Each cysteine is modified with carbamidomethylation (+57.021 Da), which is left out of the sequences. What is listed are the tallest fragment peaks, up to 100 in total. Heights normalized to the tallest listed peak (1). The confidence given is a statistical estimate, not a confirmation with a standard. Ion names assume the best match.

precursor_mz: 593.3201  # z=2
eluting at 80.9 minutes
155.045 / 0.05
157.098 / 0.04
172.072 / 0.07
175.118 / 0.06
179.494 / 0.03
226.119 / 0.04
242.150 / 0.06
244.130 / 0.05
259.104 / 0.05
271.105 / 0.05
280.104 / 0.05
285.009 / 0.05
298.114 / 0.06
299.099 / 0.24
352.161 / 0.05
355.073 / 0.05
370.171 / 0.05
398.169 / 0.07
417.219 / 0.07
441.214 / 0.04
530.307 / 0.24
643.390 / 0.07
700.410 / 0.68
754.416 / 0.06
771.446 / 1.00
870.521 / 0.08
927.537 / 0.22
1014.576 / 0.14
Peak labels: no assignments
First choice: no reliable match

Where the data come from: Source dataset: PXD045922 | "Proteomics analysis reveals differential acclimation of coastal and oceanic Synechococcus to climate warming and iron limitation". Experimental condition: organism: Synechococcus sp; material: cells; medium: Aquil synthetic seawater. The protease here was trypsin. MS used: Q Exactive.